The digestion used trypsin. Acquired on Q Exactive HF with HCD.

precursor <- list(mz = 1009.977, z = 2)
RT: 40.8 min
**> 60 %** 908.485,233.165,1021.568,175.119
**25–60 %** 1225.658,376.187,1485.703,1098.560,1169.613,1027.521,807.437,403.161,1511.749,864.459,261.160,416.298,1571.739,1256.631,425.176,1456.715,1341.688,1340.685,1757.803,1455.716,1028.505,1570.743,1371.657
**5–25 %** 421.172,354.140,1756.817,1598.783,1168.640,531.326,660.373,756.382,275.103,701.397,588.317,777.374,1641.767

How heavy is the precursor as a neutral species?
2017.939 Da, obtained as 2 × (m/z − 1.00728).

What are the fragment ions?
175.119 = y1, 1485.703 = y13, 1098.560 = y9, 1027.521 = y8, 403.161 = b3-H2O, 864.459 = y7, 1256.631 = y11, 1371.657 = y12, 421.172 = b3, 1598.783 = y14, 275.103 = b2-H2O, 701.397 = y6, 588.317 = y5

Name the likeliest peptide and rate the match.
{"EYQLNDSAAYYLNALDR": "99%"}

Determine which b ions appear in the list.
b3.